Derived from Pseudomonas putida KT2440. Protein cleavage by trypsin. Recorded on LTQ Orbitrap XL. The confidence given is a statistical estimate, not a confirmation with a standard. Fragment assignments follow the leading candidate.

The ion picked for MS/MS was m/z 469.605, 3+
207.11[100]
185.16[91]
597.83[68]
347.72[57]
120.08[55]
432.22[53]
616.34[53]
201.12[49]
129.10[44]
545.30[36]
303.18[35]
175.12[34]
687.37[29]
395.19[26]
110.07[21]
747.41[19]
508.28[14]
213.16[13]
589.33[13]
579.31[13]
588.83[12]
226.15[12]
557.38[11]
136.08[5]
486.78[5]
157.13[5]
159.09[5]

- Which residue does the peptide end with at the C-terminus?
  R (arginine).

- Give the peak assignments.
  175.12 → y1
303.18 → y2
432.22 → y3
545.30 → y4
616.34 → y5
687.37 → y6
597.83 → y11(2+)
213.16 → b2
588.83 → y11-H2O(2+)
589.33 → b6-H2O
185.16 → a2
395.19 → internal PPAE
508.28 → internal PPAEL

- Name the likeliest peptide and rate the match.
  VLPPAELAALEQR
Est. probability: 99%
Other candidates: n/a

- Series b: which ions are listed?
  b2.